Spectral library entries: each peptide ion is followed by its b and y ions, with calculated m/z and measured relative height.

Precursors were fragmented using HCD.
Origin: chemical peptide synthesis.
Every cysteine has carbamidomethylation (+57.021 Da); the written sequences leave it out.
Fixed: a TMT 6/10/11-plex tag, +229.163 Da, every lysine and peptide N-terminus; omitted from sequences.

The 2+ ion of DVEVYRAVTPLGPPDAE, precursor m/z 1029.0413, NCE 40
148.0604 8 y1
219.0975 7 y2
334.1245 6 y3
345.1971 80 b1
431.1772 49 y4
444.2656 24 b2
528.2300 100 y5
573.3082 68 b3
581.3269 7 b8^2+
585.2515 14 y6
631.8508 13 b9^2+
672.3766 54 b4
680.3771 9 b10^2+
736.9192 12 b11^2+
765.4299 21 b12^2+
795.3883 8 y8
813.9563 6 b13^2+
835.4399 20 b5
896.4360 2 y9
919.9962 13 b15^2+
955.5147 1 b16^2+
991.5410 9 b6
1062.5781 4 b7
1161.6465 3 b8
1222.6426 2 y12
1262.6942 3 b9
1359.7469 2 b10
1385.7059 2 y13
1472.8311 2 b11
1484.7744 1 y14
1529.8525 4 b12
1613.8170 2 y15
1712.8854 2 y16

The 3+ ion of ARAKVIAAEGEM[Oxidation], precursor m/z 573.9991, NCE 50
166.0532 100 y1
229.1579 4 b2^2+
295.0958 3 y2
301.2073 13 b1
443.3054 16 b4^2+
457.3084 18 b2
492.8396 48 b5^2+
528.3455 18 b3
549.3816 62 b6^2+
584.9001 57 b7^2+
620.4187 16 b8^2+
684.9400 10 b9^2+
713.4507 11 b10^2+
984.6719 4 b5

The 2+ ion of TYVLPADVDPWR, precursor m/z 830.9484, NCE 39
175.1190 19 y1
331.2179 12 b1
361.1983 1 y2
458.2510 100 y3
494.2812 23 b2
593.3496 32 b3
672.3464 7 y5
706.4337 20 b4
955.4632 5 y8
989.5505 4 b7
1068.5472 2 y9
1167.6157 1 y10
1203.6459 4 b9
1330.6790 1 y11